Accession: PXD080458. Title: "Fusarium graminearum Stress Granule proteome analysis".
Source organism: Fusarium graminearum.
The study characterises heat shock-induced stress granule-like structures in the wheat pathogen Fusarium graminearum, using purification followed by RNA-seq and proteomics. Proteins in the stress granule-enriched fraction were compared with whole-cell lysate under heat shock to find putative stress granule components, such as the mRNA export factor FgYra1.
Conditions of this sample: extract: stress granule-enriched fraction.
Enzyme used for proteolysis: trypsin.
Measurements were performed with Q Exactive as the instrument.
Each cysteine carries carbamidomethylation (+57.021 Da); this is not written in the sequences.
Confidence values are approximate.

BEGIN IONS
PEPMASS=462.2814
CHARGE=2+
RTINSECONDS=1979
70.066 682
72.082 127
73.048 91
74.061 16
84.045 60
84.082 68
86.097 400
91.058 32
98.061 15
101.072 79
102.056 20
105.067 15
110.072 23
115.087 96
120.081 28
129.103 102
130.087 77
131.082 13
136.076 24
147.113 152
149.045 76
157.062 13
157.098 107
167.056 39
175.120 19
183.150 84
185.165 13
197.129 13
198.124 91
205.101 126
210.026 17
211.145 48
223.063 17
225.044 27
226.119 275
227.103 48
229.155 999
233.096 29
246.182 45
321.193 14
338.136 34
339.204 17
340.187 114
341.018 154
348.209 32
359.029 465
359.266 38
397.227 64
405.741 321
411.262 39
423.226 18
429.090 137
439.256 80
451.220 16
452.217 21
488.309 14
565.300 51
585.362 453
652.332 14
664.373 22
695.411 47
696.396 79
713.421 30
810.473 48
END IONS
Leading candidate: LPQPELVK
Probability correct: 0.99
Mods: none | Chemical formula: C43H74N10O12 | Precursor error: -0.6 ppm | Intensity explained: 74% | Backbone bonds with an ion: 7 of 7 | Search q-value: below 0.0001 | Protein: NADP-dependent oxidoreductase domain-containing protein (FUG_LOCUS416613, A0A4U9FBU3) | Residues whose order the peaks leave open: none
Matched peaks: Imm-P 70.066 | Imm-V 72.082 | Imm-E-H2O 84.045 | Imm-K-NH3 84.082 | Imm-L/I 86.097 | Imm-Q 101.072 | Imm-E 102.056 | y1-H2O 129.103 | y1-NH3 130.087 | y1 147.113 | a2 183.150 | int PQ-CO 198.124 | b2 211.145 | int PQ 226.119 | int PE 227.103 | y2-NH3 229.155 | y2 246.182 | b3-H2O 321.193 | b3 339.204 | int PEL 340.187 | y6-H2O²⁺ 348.209 | y3 359.266 | y7-NH3²⁺ 397.227 | y7²⁺ 405.741 | int PELV 439.256 | int PQPE 452.217 | y4 488.309 | b5 565.300 | y5 585.362 | int PQPELV 664.373 | y6-H2O 695.411 | y6-NH3 696.396 | y6 713.421 | y7 810.473